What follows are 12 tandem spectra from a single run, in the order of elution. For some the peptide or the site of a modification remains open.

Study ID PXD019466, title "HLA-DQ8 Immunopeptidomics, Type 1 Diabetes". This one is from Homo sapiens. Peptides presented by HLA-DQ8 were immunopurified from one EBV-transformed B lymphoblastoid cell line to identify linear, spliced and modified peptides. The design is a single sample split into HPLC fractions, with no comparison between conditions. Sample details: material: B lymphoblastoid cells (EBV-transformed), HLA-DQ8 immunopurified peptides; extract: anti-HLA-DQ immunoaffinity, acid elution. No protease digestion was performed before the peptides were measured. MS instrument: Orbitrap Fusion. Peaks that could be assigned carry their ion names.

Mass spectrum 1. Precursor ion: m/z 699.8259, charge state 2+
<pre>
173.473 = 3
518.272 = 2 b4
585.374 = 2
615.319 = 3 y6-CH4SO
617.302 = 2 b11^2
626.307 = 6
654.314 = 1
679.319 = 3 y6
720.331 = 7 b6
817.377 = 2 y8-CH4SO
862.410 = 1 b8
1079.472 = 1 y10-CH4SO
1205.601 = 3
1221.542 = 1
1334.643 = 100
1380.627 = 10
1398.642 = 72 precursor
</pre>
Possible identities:
1. VRFDSDAASQRM[+15.9949] 0.90
Mass error: +1.1 ppm; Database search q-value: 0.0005; Source protein: HLA class I histocompatibility antigen, A alpha chain (HLA-A, P04439); Residues: 58-69

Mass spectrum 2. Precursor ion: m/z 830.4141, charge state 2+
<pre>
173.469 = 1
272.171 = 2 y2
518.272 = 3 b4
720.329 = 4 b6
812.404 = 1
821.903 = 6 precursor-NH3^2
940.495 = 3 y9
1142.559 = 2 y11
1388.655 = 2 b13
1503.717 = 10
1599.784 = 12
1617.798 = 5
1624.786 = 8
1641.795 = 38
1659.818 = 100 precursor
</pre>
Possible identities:
1. VRFDSDAASPRGEPR 0.60

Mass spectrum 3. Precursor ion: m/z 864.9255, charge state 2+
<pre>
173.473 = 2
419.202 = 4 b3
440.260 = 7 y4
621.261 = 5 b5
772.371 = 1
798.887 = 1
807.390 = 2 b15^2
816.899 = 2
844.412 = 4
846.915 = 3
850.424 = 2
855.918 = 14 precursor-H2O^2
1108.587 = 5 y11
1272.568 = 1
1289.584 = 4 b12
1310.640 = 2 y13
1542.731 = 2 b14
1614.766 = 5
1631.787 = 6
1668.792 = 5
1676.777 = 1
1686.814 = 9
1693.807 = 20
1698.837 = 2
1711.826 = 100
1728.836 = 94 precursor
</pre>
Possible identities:
1. RFDSDAASPRGEPRAP 0.90
Mass error: +1.4 ppm; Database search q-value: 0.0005; Source protein: HLA class I histocompatibility antigen, C alpha chain (HLA-C, P10321); Residues: 59-74

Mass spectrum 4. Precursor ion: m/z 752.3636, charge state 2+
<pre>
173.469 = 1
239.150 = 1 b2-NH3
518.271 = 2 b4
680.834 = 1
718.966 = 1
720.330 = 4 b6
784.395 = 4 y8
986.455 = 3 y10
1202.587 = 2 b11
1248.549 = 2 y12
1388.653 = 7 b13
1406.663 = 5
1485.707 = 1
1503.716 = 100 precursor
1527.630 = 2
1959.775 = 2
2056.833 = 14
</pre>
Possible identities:
1. VRFDSDAASPRGEP 0.90
Mass error: +0.8 ppm; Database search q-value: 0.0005; Source protein: HLA class I histocompatibility antigen, C alpha chain (HLA-C, P10321); Residues: 58-71

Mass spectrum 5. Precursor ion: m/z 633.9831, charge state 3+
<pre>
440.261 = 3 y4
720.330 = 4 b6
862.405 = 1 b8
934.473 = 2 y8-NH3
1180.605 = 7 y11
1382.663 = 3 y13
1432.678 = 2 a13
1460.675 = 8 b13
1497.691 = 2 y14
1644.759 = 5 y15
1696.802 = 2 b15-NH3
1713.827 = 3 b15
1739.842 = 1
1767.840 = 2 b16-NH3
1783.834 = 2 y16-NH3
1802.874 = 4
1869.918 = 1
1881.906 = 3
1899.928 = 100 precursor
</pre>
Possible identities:
1. VRFDSDAASPREEPRAP 0.90
Mass error: +2.1 ppm; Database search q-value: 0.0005; Source protein: HLA class I histocompatibility antigen, B alpha chain (HLA-B, P01889); Residues: 58-74

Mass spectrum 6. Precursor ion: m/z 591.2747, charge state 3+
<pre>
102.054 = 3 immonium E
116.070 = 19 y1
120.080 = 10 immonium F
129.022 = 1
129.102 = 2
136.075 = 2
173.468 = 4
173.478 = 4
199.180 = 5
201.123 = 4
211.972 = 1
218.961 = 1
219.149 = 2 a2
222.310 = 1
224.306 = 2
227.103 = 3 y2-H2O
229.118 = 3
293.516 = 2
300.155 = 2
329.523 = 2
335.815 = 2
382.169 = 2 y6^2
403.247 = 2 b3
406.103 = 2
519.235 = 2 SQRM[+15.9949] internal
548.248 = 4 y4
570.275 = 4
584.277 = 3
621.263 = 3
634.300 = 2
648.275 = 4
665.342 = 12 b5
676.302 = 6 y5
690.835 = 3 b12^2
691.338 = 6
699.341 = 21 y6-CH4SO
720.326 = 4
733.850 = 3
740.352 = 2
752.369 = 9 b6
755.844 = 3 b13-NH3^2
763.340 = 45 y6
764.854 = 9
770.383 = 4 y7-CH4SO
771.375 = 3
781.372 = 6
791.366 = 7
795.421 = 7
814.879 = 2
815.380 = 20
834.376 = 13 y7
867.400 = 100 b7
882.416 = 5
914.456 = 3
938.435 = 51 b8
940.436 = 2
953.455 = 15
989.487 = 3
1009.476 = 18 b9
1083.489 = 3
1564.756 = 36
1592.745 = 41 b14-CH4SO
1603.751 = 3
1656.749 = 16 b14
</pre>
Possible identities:
1. FVRFDSDAASQRM[+15.9949]EP 0.99
Mass error: +1.5 ppm; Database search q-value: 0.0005; Source protein: HLA class I histocompatibility antigen, A alpha chain (HLA-A, P04439); Residues: 57-71

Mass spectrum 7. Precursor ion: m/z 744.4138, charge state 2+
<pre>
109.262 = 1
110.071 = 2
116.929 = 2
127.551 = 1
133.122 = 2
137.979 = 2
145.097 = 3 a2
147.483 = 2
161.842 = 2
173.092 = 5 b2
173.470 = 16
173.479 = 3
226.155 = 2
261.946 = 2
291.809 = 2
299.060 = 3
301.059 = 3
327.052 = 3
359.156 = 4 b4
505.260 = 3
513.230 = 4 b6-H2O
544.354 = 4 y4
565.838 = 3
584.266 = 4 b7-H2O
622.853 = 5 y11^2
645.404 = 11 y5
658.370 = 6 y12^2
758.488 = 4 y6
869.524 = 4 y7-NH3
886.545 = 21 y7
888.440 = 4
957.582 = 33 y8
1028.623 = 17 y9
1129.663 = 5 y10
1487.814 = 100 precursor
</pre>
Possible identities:
1. TAADTAAQITQRKL 0.99
Mass error: +1.8 ppm; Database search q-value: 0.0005; Source protein: HLA class I histocompatibility antigen, C alpha chain (HLA-C, P10321); Residues: 158-171

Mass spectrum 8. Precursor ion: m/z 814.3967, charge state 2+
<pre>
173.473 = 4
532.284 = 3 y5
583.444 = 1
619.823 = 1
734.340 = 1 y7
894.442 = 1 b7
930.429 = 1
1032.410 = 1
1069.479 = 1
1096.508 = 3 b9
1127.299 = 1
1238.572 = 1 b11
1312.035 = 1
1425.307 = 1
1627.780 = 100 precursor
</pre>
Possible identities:
1. TQFVRFDSDAASQR 0.60

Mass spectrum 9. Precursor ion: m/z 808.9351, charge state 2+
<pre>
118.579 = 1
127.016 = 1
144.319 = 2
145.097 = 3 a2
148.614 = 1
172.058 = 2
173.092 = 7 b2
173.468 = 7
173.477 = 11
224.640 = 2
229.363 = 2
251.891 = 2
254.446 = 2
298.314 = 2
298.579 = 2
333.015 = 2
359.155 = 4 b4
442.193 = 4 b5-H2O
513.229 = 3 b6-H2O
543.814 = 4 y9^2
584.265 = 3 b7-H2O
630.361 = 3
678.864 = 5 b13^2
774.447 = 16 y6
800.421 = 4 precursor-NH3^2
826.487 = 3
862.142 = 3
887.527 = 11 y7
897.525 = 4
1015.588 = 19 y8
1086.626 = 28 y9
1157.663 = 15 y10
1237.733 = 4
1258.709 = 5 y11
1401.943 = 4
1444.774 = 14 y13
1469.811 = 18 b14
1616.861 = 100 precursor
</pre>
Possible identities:
1. TAADTAAQITQRKLE 0.99
Mass error: +1.7 ppm; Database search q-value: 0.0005; Source protein: HLA class I histocompatibility antigen, C alpha chain (HLA-C, P10321); Residues: 158-172

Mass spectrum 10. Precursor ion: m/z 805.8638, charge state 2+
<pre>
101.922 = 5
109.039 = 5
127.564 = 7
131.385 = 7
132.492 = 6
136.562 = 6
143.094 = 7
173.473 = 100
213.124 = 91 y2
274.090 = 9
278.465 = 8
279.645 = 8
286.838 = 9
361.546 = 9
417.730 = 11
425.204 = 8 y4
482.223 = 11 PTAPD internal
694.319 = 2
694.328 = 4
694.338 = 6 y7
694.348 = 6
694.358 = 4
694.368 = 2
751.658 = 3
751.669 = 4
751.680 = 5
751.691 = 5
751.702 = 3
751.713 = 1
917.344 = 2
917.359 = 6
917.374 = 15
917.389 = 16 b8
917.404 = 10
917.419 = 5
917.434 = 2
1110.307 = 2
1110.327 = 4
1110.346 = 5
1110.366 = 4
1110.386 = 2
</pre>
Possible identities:
1. DSKEDENVPTAPDPP 0.60

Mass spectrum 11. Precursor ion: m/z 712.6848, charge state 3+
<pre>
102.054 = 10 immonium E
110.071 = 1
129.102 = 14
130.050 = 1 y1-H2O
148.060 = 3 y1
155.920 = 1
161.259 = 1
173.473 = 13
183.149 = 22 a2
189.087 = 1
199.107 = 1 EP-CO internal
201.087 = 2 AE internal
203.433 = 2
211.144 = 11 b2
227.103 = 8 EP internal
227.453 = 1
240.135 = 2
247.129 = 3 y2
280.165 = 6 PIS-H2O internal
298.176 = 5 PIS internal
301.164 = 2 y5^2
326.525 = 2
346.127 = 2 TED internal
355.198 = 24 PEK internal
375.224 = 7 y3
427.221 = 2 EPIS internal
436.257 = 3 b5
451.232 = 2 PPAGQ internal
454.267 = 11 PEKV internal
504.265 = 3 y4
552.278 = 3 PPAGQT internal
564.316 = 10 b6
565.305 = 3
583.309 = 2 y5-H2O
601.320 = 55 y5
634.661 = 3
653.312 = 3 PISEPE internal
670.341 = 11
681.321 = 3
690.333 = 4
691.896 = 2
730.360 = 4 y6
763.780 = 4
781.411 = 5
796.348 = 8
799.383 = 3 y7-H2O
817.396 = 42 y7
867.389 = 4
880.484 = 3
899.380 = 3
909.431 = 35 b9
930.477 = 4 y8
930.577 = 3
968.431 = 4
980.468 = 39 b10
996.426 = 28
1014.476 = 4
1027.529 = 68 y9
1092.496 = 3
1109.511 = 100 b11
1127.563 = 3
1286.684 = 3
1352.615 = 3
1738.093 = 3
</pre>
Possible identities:
1. IPPAGQTEDAEPISEPEKVE 0.99
Mass error: +2.6 ppm; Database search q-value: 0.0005; Source protein: Hypoxia up-regulated protein 1 (HYOU1, Q9Y4L1); Residues: 942-961

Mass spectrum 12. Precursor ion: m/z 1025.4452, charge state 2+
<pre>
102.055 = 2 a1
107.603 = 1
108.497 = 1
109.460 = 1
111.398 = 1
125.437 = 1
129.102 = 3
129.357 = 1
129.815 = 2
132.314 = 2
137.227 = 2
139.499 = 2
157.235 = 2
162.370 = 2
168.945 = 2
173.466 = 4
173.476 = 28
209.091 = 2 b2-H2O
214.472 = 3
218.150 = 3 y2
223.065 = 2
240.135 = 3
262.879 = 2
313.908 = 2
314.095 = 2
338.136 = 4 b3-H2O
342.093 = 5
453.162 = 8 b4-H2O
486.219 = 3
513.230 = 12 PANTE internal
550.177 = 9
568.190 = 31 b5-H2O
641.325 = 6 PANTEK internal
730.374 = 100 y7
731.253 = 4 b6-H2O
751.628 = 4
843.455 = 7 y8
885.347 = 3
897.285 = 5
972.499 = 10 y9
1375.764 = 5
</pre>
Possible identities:
1. EPEDDYDDVEIPANTEKA 0.60